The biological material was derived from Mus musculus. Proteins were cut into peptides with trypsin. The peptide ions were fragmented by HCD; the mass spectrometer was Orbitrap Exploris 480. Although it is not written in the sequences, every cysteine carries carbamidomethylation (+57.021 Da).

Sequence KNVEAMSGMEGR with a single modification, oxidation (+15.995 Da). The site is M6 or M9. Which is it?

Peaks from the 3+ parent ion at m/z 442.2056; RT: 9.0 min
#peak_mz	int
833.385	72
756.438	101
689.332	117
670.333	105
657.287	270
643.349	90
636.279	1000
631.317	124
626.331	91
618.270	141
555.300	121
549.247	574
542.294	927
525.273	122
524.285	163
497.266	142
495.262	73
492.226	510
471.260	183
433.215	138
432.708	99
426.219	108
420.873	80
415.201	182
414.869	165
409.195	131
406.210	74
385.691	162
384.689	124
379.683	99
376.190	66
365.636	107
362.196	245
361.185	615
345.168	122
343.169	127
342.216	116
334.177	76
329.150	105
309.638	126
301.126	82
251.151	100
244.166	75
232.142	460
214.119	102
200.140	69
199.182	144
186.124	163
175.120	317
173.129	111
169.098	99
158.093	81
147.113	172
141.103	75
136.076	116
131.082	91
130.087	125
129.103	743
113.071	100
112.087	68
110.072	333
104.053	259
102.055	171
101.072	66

M6 bears the modification, and the peptide is KNVEAM(ox)SGMEGR. Looking at y4 at 492.226, y5 at 549.247 and y6 at 636.279, the match is with M6, not with M9.

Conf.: near certain, 99%
Ion assignments:
| m/z | ion |
|---|---|
| 102.055 | immonium E |
| 104.053 | immonium M |
| 112.087 | immonium R-NH3 |
| 113.071 | b2-H2O²⁺ |
| 158.093 | y1-NH3 |
| 175.120 | y1 |
| 186.124 | NV-CO internal |
| 214.119 | NV internal |
| 232.142 | y2 |
| 309.638 | y6-H2O²⁺ |
| 342.216 | b3 |
| 345.168 | b6²⁺ |
| 361.185 | y3 |
| 379.683 | b7-H2O²⁺ |
| 420.873 | prec-CH4SO³⁺ |
| 471.260 | b4 |
| 492.226 | y4 |
| 524.285 | b5-H2O |
| 525.273 | b5-NH3 |
| 542.294 | b5 |
| 549.247 | y5 |
| 618.270 | y6-H2O |
| 636.279 | y6 |
| 689.332 | b6 |
| 833.385 | b8 |